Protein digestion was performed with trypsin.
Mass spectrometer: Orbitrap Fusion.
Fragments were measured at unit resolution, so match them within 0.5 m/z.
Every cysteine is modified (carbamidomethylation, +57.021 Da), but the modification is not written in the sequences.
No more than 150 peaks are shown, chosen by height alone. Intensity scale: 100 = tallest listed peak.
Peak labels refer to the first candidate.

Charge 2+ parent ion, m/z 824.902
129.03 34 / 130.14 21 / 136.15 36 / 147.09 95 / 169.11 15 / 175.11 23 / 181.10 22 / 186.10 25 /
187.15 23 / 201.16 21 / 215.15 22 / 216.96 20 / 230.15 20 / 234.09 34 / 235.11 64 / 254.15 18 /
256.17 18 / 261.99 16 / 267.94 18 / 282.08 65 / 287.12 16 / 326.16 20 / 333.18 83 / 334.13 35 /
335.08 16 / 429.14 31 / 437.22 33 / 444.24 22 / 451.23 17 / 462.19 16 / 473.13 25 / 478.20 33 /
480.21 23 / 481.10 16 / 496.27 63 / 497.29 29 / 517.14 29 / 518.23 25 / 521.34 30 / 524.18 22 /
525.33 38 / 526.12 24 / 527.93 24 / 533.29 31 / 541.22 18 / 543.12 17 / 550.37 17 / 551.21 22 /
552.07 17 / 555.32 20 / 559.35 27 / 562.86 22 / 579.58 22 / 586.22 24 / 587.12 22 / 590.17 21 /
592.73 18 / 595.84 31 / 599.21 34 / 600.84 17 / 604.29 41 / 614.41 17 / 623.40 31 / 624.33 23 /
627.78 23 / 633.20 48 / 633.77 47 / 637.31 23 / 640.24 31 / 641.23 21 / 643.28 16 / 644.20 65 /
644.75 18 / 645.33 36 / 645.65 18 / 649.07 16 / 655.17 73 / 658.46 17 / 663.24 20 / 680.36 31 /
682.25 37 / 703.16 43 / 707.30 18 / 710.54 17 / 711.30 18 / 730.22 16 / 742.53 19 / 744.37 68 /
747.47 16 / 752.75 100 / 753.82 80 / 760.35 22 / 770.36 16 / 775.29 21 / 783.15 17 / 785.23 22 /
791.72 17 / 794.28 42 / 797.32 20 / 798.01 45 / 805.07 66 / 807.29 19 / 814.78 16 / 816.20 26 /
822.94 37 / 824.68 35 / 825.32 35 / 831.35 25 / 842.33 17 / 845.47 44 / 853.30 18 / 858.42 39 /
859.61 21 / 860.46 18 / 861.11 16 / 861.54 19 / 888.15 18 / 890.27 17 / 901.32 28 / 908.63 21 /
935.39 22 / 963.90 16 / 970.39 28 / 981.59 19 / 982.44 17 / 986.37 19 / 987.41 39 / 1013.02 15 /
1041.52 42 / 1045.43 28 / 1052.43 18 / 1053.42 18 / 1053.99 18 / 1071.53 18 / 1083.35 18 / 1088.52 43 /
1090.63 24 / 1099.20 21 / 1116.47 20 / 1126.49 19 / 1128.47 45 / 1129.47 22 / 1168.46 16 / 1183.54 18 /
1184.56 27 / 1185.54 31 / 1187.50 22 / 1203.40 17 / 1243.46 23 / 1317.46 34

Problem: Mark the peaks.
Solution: 147.09 y1, 234.09 y2, 333.18 y3, 462.19 y4, 533.29 y5, 604.29 y6, 981.59 y9, 1128.47 y10, 633.20 y11^2, 186.10 b2, 287.12 b3, 521.34 b5, 1045.43 b9, 1116.47 b10, 1187.50 b11, 129.03 y1-H2O, 444.24 y4-H2O, 169.11 b2-NH3, 640.24 a6, 136.15 Imm-Y, 1129.47 y10 13C

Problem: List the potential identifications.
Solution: GQTPHFDYVAAEVSK
Match probability: 99%
Also possible: none found

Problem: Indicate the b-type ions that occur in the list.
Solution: b2, b3, b5, b9, b10 and b11.

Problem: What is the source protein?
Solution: 6,7-dimethyl-8-ribityllumazine synthase (ribH, Q115U3), residues 89 to 103.

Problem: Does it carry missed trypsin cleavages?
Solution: No.